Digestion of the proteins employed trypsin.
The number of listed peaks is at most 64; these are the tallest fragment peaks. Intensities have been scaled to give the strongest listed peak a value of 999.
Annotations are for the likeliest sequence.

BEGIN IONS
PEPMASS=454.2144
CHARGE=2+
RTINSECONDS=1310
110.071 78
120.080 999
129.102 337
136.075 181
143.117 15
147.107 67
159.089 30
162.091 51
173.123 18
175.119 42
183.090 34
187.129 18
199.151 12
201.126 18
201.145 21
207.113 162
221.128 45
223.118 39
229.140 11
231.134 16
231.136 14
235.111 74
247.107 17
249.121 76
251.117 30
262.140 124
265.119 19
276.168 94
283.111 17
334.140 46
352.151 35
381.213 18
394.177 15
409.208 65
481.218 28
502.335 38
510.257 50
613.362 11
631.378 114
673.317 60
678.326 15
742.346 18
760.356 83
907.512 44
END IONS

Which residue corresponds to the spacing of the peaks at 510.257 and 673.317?
gap=163.060; residue=tyrosine (Y); residue mass=163.063

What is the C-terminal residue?
D, aspartate.

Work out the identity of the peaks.
y2 262.140
y3 409.208
y4 510.257
y5 673.317
y6 760.356
b2 235.111
y6-18 742.346
a2 207.113
internal TF-28 221.128
internal YT-18 247.107
internal TF 249.121
internal YT 265.119
internal SYT-18 334.140
internal SYT 352.151
F immonium 120.080
Y immonium 136.075

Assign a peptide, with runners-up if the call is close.
- FSYTFKD | 99%

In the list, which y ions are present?
y2, y3, y4, y5 and y6.

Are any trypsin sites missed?
Uncut after K6; total 1.